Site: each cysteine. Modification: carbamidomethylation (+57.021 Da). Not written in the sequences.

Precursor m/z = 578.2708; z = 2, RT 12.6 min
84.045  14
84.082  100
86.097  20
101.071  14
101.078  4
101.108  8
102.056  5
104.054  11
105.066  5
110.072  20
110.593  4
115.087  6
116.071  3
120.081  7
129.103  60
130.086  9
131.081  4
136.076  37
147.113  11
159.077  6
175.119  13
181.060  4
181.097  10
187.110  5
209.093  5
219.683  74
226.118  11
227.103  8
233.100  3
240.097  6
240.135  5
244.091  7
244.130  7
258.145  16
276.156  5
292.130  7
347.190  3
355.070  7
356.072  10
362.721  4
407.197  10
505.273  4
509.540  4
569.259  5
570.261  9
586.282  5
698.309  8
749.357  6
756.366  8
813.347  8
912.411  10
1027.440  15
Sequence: KDVDGAYMT[Formyl]K
Confidence: strong, 90%
Mods: formylation on T9; Formula: C49H78N12O18S; Cleavages seen: 7 of 9; From protein: Keratin, type II cytoskeletal 1 (KRT1, P04264); Position in protein: 289-298; Taxon: Homo sapiens; Measured neutral mass: 1154.527 Da; Order taken from the database: D4-A6
Matched peaks: 84.082 (K-NH3 immonium), 101.108 (a1), 104.054 (M immonium), 129.103 (y1-H2O), 130.086 (y1-NH3), 136.076 (Y immonium), 147.113 (y1), 226.118 (b2-H2O), 227.103 (b2-NH3), 244.091 (int. DGA), 244.130 (b2), 258.145 (y2-H2O), 276.156 (y2), 292.130 (int. GAY), 407.197 (y3), 570.261 (y4), 586.282 (b6), 813.347 (y7), 912.411 (y8), 1027.440 (y9)

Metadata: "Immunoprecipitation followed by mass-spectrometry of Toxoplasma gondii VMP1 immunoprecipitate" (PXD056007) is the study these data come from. Sample organism: Toxoplasma gondii RH. The sample: strain: RH TIR1; material: tachyzoites grown in human foreskin fibroblasts; genotype: parental (RHTIR1); treatment: no auxin (IAA); time: 48 h post-infection; extract: anti-HA immunoprecipitate. The protease here was trypsin. The peptide ions were fragmented by HCD; the mass spectrometer was Q Exactive HF.